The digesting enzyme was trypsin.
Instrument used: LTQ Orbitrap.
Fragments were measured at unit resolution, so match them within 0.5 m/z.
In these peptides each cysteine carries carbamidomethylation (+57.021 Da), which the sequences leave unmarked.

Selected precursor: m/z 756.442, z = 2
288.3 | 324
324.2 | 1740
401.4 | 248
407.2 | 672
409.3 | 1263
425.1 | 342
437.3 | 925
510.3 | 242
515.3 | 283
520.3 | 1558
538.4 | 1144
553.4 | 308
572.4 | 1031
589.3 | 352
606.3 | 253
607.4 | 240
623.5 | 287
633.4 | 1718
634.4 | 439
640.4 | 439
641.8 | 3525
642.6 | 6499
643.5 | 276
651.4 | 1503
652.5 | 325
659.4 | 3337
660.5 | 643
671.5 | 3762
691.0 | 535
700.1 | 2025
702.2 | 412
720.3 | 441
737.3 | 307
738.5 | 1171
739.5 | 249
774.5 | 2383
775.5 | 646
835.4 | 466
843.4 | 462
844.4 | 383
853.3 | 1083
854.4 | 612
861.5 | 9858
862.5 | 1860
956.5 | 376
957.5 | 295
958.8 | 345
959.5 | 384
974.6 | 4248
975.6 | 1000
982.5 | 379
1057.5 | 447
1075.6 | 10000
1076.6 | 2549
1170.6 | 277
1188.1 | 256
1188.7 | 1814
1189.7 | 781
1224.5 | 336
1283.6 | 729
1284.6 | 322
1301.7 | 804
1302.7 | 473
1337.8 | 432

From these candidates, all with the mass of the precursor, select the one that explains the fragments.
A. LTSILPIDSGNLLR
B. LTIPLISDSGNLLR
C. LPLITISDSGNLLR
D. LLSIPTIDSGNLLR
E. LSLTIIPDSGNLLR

C (LPLITISDSGNLLR).

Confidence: confident
Ions assigned:
- y2, 288.3
- b3, 324.2
- y3, 401.4
- a4, 409.3
- b4, 437.3
- a5, 510.3
- y4, 515.3
- b5-H2O, 520.3
- b5, 538.4
- y5, 572.4
- a6, 623.5
- b6-H2O, 633.4
- b6-H2O M+1, 634.4
- y12-H2O++, 642.6
- b6 or y12++, 651.4
- y6, 659.4
- y6 M+1, 660.5
- y13++, 700.1
- b7, 738.5
- b7 M+1, 739.5
- y7, 774.5
- y7 M+1, 775.5
- y8-H2O, 843.4
- y8, 861.5
- y8 M+1, 862.5
- y9-H2O, 956.5
- y9, 974.6
- y9 M+1, 975.6
- y10-H2O, 1057.5
- y10, 1075.6
- y10 M+1, 1076.6
- y11-H2O, 1170.6
- y11, 1188.7
- y11 M+1, 1189.7
- y12, 1301.7
- y12 M+1, 1302.7
- b13, 1337.8